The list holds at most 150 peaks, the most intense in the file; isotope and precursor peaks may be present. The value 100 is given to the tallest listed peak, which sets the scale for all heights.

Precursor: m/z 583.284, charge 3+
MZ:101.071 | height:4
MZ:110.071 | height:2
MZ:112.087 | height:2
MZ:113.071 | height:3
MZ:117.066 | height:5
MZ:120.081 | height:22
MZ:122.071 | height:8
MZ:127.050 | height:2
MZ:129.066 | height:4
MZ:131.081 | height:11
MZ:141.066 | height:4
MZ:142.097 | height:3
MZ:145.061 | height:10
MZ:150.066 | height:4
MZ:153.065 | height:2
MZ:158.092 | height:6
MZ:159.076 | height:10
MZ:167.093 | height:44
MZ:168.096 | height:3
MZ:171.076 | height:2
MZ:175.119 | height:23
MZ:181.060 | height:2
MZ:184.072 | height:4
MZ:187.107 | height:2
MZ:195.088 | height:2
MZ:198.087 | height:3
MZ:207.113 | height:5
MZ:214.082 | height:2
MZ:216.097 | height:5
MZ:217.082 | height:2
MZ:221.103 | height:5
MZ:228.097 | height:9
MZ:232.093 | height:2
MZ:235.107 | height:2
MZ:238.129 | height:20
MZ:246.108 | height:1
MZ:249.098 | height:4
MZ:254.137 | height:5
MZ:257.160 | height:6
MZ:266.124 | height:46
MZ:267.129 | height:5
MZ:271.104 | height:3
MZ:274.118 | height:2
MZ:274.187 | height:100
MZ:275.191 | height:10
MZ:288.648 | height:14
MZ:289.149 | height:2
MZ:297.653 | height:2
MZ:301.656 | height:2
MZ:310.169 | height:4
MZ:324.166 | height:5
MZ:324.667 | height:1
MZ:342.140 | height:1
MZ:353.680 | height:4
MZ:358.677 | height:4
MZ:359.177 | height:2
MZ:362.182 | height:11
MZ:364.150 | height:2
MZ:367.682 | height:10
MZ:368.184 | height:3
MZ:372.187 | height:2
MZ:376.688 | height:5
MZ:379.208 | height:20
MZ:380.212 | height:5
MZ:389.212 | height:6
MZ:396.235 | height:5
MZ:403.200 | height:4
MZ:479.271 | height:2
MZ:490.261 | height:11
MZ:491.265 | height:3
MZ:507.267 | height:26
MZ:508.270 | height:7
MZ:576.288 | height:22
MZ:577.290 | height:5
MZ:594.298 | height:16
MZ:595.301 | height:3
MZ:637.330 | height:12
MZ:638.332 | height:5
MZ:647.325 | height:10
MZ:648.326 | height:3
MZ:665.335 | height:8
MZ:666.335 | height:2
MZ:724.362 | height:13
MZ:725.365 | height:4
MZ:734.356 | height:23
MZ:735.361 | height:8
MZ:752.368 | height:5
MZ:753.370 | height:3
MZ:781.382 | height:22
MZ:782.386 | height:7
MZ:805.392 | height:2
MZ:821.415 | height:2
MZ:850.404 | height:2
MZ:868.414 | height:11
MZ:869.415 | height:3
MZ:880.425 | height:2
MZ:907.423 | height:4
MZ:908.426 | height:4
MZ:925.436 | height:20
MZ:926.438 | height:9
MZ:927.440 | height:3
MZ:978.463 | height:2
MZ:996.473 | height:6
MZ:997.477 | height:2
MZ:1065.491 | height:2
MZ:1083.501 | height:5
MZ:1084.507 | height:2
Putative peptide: (+57.02)-HALQSASAGSGSFTDVR (0.60) or H(+57.02)ALQSASAGSGSFTDVR (0.25)
Same sequence; the site is what is uncertain.
Source protein: Fibronectin (Fn1, P11276); Protein's organism: Mus musculus; Neutral mass: 1746.830 Da
Annotated peaks (first sequence): 101.071 is Imm-Q, 110.071 is Imm-H, 112.087 is Imm-R-NH3, 117.066 is int GS-CO, 120.081 is Imm-F, 127.050 is int GS-H2O, 129.066 is int AG, 131.081 is int SA-CO, 141.066 is int SA-H2O, 145.061 is int GS, 158.092 is y1-NH3, 159.076 is int SA, 167.093 is a1, 168.096 is a1 isotope, 175.119 is y1, 195.088 is b1, 198.087 is int QS-H2O, 207.113 is int SF-CO, 214.082 is int SGS-H2O, 216.097 is int QS, 217.082 is int TD, 228.097 is int SAS-H2O, 232.093 is int SGS, 235.107 is int SF, 238.129 is a2, 246.108 is int SAS, 254.137 is b4++, 257.160 is y2-NH3, 266.124 is b2, 267.129 is b2 isotope, 274.187 is y2, 275.191 is y2 isotope, 288.648 is b5-H2O++, 289.149 is b5-H2O++ isotope, 297.653 is b5++, 324.166 is b6-H2O++, 324.667 is b6-H2O++ isotope, 353.680 is y6-H2O++, 364.150 is int FTD, 367.682 is b7-H2O++, 368.184 is b7-H2O++ isotope, 372.187 is y3-NH3, 376.688 is b7++, 379.208 is b3, 380.212 is b3 isotope, 389.212 is y3, 403.200 is b8-H2O++, 479.271 is a4, 490.261 is y4, 491.265 is y4 isotope, 507.267 is b4, 508.270 is b4 isotope, 576.288 is b5-H2O, 577.290 is b5-H2O isotope, 594.298 is b5, 595.301 is b5 isotope, 637.330 is y5, 638.332 is y5 isotope, 647.325 is b6-H2O, 648.326 is b6-H2O isotope, 665.335 is b6, 666.335 is b6 isotope, 724.362 is y6, 725.365 is y6 isotope, 734.356 is b7-H2O, 735.361 is b7-H2O isotope, 752.368 is b7, 753.370 is b7 isotope, 781.382 is y7, 782.386 is y7 isotope, 805.392 is b8-H2O, 850.404 is y8-H2O, 868.414 is y8, 869.415 is y8 isotope, 880.425 is b9, 907.423 is y9-H2O, 908.426 is y9-H2O isotope, 925.436 is y9, 926.438 is y9 isotope, 927.440 is y9 2nd isotope, 978.463 is y10-H2O, 996.473 is y10, 997.477 is y10 isotope, 1065.491 is y11-H2O, 1083.501 is y11, 1084.507 is y11 isotope

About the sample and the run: Source species: Mus musculus. The proteins underwent trypsin digestion. For these measurements the instrument was Q Exactive.